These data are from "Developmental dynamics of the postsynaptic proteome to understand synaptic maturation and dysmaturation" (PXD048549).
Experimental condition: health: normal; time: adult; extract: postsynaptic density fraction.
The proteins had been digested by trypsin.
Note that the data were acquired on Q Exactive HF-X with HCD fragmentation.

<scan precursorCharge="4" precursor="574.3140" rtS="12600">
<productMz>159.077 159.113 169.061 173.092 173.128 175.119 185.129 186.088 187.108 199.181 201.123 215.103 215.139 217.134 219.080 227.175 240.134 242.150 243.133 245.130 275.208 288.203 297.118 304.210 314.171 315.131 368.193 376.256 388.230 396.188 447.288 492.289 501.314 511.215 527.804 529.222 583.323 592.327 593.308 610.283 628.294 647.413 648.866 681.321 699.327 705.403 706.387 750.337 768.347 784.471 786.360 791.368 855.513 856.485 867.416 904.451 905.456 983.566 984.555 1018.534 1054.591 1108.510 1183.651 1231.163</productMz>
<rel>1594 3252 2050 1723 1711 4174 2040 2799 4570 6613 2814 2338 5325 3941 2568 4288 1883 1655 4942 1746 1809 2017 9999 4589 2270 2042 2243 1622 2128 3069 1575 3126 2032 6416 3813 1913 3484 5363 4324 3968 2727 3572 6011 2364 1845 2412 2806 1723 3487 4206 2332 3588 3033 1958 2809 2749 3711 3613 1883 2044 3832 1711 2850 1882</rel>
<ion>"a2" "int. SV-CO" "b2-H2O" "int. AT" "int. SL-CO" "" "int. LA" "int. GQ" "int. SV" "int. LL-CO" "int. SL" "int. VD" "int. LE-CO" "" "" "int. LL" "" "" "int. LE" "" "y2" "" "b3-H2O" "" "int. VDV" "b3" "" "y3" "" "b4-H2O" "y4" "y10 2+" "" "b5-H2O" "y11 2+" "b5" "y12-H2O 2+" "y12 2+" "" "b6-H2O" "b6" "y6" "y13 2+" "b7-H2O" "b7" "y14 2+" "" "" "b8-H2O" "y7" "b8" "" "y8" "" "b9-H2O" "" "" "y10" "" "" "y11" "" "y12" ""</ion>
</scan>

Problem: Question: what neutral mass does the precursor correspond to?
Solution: Neutral mass: 2293.227 Da; formula: (m/z − 1.00728) × 4.

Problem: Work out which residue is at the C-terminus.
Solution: Lysine (K).

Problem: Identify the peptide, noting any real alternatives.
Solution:
1. EGQVDVASVLLEAGAAHSLATKK - 99%

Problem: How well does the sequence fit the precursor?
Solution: From the calculated m/z, 574.3142, an error of -0.4 ppm follows.